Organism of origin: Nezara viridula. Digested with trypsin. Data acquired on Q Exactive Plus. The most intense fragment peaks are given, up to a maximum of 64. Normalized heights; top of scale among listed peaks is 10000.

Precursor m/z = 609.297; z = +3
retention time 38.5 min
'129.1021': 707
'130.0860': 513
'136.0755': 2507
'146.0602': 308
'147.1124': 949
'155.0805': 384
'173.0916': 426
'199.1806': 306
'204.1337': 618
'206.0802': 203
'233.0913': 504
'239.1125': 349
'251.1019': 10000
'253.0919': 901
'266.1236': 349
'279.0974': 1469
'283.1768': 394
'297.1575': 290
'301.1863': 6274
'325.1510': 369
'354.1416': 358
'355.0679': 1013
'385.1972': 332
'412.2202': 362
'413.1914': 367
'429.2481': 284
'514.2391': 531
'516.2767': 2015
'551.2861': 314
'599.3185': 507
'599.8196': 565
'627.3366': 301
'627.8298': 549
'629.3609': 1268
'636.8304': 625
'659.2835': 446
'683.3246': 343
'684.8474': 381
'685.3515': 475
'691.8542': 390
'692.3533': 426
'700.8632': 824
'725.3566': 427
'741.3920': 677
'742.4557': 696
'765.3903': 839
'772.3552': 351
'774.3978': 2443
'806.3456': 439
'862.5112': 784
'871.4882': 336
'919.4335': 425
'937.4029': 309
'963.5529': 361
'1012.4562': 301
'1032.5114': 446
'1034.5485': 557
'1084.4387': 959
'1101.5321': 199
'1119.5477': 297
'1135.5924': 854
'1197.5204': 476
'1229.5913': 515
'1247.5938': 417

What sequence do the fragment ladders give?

The precursor at m/z 609.297 with charge 3+ has a neutral mass of 1824.869 Da.

The y series goes from the C-terminus, and its starting value is water plus a proton (19.018):
y1 147.1124: +128.0946 = K
y2 204.1337: +57.0213 = G
y3 301.1863: +97.0526 = P
y4 429.2481: +128.0618 = Q
y5 516.2767: +87.0286 = S
y6 629.3609: +113.0842 = L/I
y8 871.4882: +242.1273 = possibly E + L/I, or K + N (order not shown)
y9 1034.5485: +163.0603 = Y
y10 1135.5924: +101.0439 = T
Step from the last y ion to MH+: 690.28 = a gap of unknown composition

In the b series, reading runs from the N-terminus and begins at a proton (1.007):
b2 279.0974: +278.0901 = possibly D + Y, or F + M, or M + M(+15.99) (order not shown)
b 1084.4387: +805.3413 = a gap of unknown composition
b 1197.5204: +113.0817 = L/I

The complement of y 1135.5924 lies 412.19 from b 279.0974: a gap of unknown composition
The complement of y 871.4882 lies 129.04 from b 1084.4387: E

Partial sequence: [gap 278.0901][gap 412.19]TYELLSQPGK. L is written for L/I.

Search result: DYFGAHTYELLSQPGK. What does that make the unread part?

The gap of 278.0901 is DY, calculated 278.090.
The gap of 412.19 is FGAH, calculated 412.186.
Calculated mass 1824.868 Da; observed 1824.869 Da.

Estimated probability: 99%
Explained peaks: a2 251.1019; y3 301.1863; Y immonium 136.0755; y14++ 774.3978; y5 516.2767; b2 279.0974; y6 629.3609; b9 1084.4387; y1 147.1124; y10 1135.5924; y14-H2O++ 765.3903; y13++ 700.8632; y1-H2O 129.1021; y11++ 636.8304; y2 204.1337; y9 1034.5485; y11-H2O++ 627.8298; y1-NH3 130.0860; b10 1197.5204; y13-NH3++ 692.3533; y3-H2O 283.1768; y13-H2O++ 691.8542; int. PG 155.0805; int. FGAH 413.1914; y4-NH3 412.2202; int. HT 239.1125; int. GAH 266.1236; y8 871.4882; y4 429.2481